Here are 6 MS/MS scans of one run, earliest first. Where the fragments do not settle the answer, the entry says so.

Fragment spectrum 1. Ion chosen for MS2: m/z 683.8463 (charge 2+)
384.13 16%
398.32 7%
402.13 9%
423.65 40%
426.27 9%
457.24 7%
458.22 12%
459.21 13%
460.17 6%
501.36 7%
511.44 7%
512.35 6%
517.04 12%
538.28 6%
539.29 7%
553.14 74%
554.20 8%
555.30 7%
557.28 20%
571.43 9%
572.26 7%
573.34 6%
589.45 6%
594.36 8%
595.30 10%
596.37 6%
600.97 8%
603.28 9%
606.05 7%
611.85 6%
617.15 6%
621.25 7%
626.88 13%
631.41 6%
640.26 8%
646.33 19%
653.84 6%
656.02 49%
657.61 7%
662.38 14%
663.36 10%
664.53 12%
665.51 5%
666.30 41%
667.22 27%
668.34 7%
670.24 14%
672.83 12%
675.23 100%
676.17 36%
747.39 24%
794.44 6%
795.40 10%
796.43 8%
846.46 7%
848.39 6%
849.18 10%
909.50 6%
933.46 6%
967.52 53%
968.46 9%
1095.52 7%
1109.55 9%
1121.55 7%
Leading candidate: no reliable match

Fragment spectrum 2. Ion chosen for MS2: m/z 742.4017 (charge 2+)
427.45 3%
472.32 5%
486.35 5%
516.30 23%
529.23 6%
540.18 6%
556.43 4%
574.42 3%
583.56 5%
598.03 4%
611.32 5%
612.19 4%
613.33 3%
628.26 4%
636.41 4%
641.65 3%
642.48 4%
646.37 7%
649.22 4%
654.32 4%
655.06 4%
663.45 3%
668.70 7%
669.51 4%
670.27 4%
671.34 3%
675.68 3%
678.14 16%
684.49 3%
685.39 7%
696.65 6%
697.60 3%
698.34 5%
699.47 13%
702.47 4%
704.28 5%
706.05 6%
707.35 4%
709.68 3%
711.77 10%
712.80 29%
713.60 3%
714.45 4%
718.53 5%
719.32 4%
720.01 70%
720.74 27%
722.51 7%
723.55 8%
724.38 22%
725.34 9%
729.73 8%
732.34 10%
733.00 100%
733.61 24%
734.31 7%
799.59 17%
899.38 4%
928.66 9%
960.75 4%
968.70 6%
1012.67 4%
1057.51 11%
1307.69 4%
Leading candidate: LSLIEEGPEPMIR (prob. 35%) / something else (prob. 65%)
Marked peaks: 516.30 (y4), 799.59 (y7), 928.66 (y8), 1057.51 (y9), 529.23 (y9^2+), 427.45 (b4), 556.43 (b5), 685.39 (b6), 628.26 (y5-NH3), 714.45 (a7), 724.38 (b7-H2O or y6-H2O), 733.00 (precursor-H2O^2+)

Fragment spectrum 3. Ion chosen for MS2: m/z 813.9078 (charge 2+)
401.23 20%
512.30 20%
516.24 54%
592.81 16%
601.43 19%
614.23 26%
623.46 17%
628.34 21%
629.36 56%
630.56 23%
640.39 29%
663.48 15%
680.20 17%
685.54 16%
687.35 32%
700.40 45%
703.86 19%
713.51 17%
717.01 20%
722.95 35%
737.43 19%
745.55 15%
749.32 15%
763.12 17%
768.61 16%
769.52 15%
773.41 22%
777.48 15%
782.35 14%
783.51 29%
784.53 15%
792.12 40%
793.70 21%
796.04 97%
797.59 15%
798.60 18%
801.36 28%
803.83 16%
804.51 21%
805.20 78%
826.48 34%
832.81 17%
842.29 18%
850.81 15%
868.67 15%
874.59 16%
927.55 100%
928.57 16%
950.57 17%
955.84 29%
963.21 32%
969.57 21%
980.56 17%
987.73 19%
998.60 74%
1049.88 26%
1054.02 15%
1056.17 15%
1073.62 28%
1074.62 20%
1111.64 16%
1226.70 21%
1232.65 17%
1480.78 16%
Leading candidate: unidentified

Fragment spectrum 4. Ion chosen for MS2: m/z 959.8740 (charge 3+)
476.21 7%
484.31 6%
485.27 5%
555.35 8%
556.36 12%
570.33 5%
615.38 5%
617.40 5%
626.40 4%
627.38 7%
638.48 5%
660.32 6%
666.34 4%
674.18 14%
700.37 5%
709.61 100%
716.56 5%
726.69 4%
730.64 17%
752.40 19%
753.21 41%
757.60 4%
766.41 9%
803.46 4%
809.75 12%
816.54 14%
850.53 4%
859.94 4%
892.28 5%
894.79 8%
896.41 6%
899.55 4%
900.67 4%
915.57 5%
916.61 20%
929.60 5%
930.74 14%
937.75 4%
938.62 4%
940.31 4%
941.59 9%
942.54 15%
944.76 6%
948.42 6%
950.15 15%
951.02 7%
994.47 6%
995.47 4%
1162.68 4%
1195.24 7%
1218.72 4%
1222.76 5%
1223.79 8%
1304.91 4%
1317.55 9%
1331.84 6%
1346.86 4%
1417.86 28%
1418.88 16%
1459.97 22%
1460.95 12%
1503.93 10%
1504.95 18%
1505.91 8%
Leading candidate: no peptide assigned

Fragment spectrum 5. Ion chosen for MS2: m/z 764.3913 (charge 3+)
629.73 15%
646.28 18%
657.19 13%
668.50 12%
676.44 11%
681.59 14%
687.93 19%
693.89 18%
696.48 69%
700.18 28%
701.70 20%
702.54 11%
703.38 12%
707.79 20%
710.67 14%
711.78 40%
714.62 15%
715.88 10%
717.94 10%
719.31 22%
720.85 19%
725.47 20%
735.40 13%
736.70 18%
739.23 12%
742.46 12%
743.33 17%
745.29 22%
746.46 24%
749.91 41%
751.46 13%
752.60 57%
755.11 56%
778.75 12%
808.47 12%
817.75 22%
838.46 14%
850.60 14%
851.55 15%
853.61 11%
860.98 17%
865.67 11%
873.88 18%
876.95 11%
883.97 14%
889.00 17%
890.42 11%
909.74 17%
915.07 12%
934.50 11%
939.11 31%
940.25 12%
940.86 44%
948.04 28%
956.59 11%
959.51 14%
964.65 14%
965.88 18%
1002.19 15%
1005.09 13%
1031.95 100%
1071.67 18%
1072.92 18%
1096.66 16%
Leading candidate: none found

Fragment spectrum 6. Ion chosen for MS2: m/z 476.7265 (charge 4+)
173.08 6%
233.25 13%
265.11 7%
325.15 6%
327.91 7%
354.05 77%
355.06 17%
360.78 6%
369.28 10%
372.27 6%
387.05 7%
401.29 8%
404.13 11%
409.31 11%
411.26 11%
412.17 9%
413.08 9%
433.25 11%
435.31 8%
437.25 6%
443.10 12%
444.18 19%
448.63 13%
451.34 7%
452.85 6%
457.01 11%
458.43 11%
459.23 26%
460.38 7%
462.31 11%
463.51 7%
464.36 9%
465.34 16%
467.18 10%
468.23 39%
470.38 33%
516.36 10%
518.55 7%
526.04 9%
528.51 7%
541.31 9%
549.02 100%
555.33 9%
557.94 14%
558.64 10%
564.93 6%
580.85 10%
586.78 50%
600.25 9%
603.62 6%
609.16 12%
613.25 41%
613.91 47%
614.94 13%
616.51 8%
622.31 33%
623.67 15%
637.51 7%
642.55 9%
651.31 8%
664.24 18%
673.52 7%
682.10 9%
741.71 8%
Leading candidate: none found

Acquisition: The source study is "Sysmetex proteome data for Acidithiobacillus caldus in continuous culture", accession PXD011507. Sample organism: Acidithiobacillus caldus. Acetone-precipitated proteins dissolved in urea/thiourea, reduced with DTT, alkylated with iodoacetamide, digested with LysC then trypsin, desalted on STAGE tips; nano-LC with a 180 min gradient, Orbitrap MS/MS, positive mode, data-dependent acquisition. Conditions of this sample: strain: DSM 8584; genome: GCF_000175575.2; setting: axenic continuous culture, 38 °C; medium: Mackintosh basal salt medium with 5 mM potassium tetrathionate, pH 2.0. The proteins had been digested by trypsin. Spectra from LTQ Orbitrap Elite, fragmentation method CID. The fragment scans are low resolution (about ±0.5 m/z).